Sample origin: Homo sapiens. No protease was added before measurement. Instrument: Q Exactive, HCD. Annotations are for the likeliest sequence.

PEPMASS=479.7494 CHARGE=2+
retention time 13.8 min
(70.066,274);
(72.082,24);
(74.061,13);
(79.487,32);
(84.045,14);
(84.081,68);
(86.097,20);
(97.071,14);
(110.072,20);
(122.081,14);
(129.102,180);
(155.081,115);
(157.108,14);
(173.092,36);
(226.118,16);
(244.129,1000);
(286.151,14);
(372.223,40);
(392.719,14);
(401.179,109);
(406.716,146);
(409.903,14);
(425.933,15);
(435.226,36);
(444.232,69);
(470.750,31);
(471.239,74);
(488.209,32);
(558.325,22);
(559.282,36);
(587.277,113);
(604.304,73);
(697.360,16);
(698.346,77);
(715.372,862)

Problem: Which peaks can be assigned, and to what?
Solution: y3 +PGA at 244.129, y4 +K at 372.223, y6 +SV at 558.325, b2 +RE at 286.151, b3 +D at 401.179, b4 +S at 488.209, b5 +V at 587.277, b6 +K at 715.372, b7 2+ +P at 406.716, b8 2+ +G at 435.226, y3-H2O at 226.118, b6-H2O at 697.360, b6-NH3 at 698.346, a5 at 559.282, prec-H2O 2+ at 470.750, prec-NH3 2+ at 471.239, internal-PG at 155.081, P immonium at 70.066, V immonium at 72.082, E-H2O immonium at 84.045, K-NH3 immonium at 84.081

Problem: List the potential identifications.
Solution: REDSVKPGA
Assignment confidence: 99%

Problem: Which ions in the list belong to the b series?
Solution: b2, b3, b4, b5, b6, b7 and b8.